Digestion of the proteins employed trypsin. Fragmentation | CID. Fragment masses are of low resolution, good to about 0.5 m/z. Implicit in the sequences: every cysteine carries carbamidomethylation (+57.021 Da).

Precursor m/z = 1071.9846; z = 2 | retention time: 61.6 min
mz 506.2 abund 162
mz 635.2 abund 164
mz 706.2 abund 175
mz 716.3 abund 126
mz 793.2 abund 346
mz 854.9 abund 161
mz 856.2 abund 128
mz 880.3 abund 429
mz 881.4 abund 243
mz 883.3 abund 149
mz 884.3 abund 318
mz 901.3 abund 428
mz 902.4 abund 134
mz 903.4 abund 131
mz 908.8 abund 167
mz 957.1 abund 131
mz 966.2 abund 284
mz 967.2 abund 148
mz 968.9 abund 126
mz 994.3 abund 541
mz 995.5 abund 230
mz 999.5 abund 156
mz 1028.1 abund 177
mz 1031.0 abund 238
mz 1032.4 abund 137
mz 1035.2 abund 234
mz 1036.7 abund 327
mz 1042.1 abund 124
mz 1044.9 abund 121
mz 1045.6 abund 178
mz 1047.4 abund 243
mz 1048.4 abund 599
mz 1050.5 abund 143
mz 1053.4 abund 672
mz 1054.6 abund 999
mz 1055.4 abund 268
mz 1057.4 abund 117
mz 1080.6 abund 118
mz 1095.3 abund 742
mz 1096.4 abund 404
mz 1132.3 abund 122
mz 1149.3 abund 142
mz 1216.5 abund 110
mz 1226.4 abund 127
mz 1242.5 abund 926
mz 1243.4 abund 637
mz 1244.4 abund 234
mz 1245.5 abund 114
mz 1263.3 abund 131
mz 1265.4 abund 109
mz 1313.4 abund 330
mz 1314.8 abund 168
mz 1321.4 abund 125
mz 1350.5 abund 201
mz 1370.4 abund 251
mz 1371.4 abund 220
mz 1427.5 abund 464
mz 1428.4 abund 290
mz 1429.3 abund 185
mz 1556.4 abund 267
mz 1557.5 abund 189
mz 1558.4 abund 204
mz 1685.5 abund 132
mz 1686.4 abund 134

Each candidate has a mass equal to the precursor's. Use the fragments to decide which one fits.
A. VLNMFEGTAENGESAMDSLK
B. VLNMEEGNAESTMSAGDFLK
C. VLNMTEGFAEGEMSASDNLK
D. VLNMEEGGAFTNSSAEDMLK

VLNMEEGGAFTNSSAEDMLK, option D.

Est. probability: 0.99
Ions assigned: 506.2: y4+, 635.2: y5+, 706.2: y6+, 716.3: b6+, 793.2: y7+, 880.3: y8+, 881.4: y8+ M+1, 883.3: b9-H2O+, 884.3: b9-NH3+, 901.3: b9+, 902.4: b9+ M+1, 908.8: y17++, 994.3: y9+, 1048.4: b10+, 1095.3: y10+, 1096.4: y10+ M+1, 1132.3: b11-NH3+, 1149.3: b11+, 1242.5: y11+, 1243.4: y11+ M+1, 1263.3: b12+, 1313.4: y12+, 1350.5: b13+, 1370.4: y13+, 1371.4: y13+ M+1, 1427.5: y14+, 1428.4: y14+ M+1, 1556.4: y15+, 1557.5: y15+ M+1, 1685.5: y16+, 1686.4: y16+ M+1